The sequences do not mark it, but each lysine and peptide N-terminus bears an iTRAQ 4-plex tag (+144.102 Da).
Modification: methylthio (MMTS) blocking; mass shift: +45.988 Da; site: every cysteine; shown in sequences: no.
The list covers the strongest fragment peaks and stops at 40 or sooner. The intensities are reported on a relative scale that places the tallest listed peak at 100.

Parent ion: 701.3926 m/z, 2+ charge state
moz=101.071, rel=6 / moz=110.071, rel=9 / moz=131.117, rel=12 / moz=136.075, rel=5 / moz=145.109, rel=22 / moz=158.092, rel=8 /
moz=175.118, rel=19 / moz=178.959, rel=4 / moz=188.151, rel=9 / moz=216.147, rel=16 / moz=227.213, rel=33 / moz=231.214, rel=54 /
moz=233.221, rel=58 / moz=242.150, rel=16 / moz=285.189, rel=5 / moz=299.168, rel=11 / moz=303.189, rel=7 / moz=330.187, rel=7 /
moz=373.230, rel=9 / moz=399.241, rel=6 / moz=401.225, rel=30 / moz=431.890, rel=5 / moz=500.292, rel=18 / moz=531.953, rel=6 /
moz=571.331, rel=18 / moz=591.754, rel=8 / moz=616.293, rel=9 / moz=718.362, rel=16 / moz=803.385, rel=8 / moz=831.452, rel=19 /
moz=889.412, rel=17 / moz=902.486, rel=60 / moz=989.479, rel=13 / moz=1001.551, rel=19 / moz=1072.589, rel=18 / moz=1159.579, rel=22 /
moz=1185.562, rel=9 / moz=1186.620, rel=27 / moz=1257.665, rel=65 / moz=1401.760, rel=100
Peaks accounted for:
y1: 175.12
y6: 718.36
y7: 831.45
y8: 902.49
y9: 1001.55
y10: 1072.59
y11: 1186.62
b1: 216.15
b2: 330.19
b3: 401.23
b4: 500.29
b5: 571.33
y1-NH3: 158.09
a1: 188.15
a3: 373.23
int(AVA): 242.15
imm(Q): 101.07
whole tag: 145.11
Best match: ANAVALGNQLMR
Chance of being right: 0.99
PTMs: only the fixed ones
Chemical formula: C56[13C]3H104N19[15N]O17S
Calculated mass: 1400.7680 Da
Precursor mass error: +1.9 ppm
Intensity explained: 42%
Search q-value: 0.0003
Observed mass: 1400.771 Da

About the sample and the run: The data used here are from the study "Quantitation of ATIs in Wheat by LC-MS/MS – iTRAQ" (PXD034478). Species listed for the study: Triticum aestivum and Triticum turgidum subsp. durum. Recorded for this sample: material: wholemeal flour (grain); extract: total extractable protein (50% 1-propanol, Tris-HCl, DTT), tryptic peptides; itraq mix: control cultivar (114, 116) and ATI-silenced line (115, 117). Proteins were digested with trypsin. Acquisition was done on Q Exactive HF.